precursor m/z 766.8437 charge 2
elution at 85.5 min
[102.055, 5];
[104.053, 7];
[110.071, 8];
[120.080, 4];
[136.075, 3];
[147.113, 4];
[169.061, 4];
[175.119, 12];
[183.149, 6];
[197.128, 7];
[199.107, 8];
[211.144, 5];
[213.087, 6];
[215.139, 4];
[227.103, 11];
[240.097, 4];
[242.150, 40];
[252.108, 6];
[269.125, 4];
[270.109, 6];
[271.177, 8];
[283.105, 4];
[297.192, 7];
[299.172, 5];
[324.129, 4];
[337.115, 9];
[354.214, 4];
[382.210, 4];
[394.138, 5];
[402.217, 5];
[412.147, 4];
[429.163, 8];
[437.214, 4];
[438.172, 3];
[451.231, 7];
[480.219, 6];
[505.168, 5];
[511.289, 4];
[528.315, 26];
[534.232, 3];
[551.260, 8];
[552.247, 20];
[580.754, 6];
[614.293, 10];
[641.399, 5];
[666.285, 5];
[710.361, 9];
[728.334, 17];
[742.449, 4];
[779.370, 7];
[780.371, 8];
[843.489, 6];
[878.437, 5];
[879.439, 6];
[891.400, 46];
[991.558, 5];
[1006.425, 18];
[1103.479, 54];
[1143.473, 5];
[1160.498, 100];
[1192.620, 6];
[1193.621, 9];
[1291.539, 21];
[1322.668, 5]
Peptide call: AGLMGPDYNYFER 0.99
Modified residues: none
Molecular formula: C69H97N17O21S
Mass error: -2.4 ppm
Backbone bonds with an ion: 9 of 12
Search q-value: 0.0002
Protein: PLAT domain-containing protein 1 (PLAT1, O65660)
Position in protein: 70-82
Organism: Arabidopsis thaliana
Measured neutral mass: 1531.673 Da
Cleavage: one end was not made by the enzyme
Stretches of unproven order: A1-L3, F11-E12
Fragment annotation:
immonium E: 102.055
immonium M: 104.053
immonium F: 120.080
immonium Y: 136.075
y1: 175.119
internal PD: 213.087
b3: 242.150
internal GPD: 270.109
y3: 451.231
y8(2+): 552.247
y9(2+): 580.754
y4: 614.293
y5: 728.334
y6: 891.400
y7: 1006.425
y8: 1103.479
y9-17: 1143.473
y9: 1160.498
y10: 1291.539

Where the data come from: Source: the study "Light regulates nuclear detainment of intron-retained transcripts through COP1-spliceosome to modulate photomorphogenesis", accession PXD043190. The sample is from Arabidopsis thaliana. Sample details: genotype: DCS2 overexpression (YFP tag); treatment: immunoprecipitation bait DCS2 (YFP tag). Protease for the digest: trypsin. The mass spectrometer used was Orbitrap Fusion, with HCD as the fragmentation method.